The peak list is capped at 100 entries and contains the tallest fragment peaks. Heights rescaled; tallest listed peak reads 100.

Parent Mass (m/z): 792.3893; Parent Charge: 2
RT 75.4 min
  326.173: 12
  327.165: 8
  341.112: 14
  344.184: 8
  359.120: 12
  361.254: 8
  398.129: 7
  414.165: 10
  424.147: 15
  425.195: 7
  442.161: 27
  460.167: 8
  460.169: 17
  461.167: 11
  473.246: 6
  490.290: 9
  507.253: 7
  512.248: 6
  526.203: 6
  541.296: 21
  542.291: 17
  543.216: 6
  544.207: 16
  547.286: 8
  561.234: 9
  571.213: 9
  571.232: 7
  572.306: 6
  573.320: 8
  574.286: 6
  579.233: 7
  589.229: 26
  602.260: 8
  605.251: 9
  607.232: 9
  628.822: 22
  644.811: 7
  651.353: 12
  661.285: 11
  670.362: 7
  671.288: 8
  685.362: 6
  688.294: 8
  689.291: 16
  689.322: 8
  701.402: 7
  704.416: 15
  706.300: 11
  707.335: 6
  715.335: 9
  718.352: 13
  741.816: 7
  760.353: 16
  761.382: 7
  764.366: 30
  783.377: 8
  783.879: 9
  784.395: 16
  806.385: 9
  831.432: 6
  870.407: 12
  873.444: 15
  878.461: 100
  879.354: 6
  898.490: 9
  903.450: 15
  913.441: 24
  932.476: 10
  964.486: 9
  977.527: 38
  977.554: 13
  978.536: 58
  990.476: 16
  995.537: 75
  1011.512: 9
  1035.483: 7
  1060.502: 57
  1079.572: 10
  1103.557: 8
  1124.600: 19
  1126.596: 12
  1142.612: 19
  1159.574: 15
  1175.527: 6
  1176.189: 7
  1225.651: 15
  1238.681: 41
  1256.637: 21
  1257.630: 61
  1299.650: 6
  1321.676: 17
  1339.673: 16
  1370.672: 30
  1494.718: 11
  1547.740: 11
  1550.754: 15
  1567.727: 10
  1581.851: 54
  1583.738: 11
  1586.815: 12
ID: EDNTFVC[Propionamide]TLETLK, secure
Cleavages seen: 7 of 12; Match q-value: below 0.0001; Taxon: Homo sapiens; Precursor neutral mass: 1582.764 Da
Annotation: 341.112 [b3-H2O]; 344.184 [internal TLE]; 359.120 [b3]; 442.161 [b4-H2O]; 460.167 [b4]; 490.290 [y4]; 589.229 [b5-H2O]; 607.232 [b5]; 670.362 [y11 2+]; 688.294 [b6-H2O]; 704.416 [y6]; 706.300 [b6]; 783.377 [p-H2O 2+]; 783.879 [p-NH3 2+]; 878.461 [y7]; 977.527 [y8]; 1124.600 [y9]; 1225.651 [y10]; 1321.676 [y11-H2O]; 1339.673 [y11]

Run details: Sample organism: Homo sapiens. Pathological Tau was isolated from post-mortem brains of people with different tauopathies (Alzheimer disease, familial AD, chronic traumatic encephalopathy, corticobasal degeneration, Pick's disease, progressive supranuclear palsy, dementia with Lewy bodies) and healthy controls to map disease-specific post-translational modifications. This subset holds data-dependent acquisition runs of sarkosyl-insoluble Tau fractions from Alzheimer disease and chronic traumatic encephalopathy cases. Sample conditions: material: cerebral cortex; clinical group: chronic traumatic encephalopathy; extract: sarkosyl-insoluble fraction. The proteins had been digested by trypsin. The data come from timsTOF Pro.